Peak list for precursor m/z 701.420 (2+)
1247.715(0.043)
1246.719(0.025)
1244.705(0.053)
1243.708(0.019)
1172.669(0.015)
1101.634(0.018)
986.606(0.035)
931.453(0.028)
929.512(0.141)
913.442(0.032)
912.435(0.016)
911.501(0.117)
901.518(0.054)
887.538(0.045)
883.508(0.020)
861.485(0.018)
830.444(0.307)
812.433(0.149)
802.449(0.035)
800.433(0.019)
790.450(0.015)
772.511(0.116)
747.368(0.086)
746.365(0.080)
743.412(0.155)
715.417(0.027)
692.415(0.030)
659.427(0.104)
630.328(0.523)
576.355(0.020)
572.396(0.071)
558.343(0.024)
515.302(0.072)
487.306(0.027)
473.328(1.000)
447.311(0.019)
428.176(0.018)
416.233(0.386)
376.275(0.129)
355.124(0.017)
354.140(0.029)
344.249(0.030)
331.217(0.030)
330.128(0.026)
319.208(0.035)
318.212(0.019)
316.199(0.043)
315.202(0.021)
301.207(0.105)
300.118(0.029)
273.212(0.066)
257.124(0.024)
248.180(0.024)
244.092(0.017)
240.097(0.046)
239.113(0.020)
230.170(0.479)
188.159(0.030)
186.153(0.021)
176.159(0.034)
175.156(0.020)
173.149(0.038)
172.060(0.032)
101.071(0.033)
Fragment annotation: 376.275 is y1 +K[+229.1629] | 473.328 is y2 +P | 572.396 is y3 +V | 659.427 is y4 +S | 772.511 is y5 +I | 887.538 is y6 +D | 986.606 is y7 +V | 1101.634 is y8 +D | 301.207 is b1 +[+229.1629]-A | 416.233 is b2 +D | 515.302 is b3 +V | 630.328 is b4 +D | 743.412 is b5 +I | 830.444 is b6 +S | 929.512 is b7 +V | 812.433 is b6-H2O | 911.501 is b7-H2O | 273.212 is a1 | 487.306 is a3 | 715.417 is a5 | 802.449 is a6 | 901.518 is a7 | 692.415 is precursor-H2O++ | 330.128 is DVD internal | 230.170 is cleaved tag
Peptide: [+229.1629]-ADVDISVPK[+229.1629]
Probability: 99%
Molecular formula: C57[13C]8H110N12[15N]2O19
Calculated mass: 1400.8281 Da
Protein: AHNAK nucleoprotein (Ahnak, E9Q616)
Protein's organism: Mus musculus
Precursor neutral mass: 1400.825 Da
Stretches of unproven order: none

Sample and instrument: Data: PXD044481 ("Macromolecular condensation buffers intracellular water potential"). The sample was sourced from Mus musculus. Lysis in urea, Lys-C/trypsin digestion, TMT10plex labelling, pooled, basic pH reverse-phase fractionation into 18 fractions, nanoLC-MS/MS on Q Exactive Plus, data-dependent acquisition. Experimental condition: material: primary lung fibroblasts; tmt channels: control, hypoosmotic, hyperosmotic, low temperature, high temperature (duplicates) mixed in one run. Digestion: trypsin. Method used for fragmentation: HCD.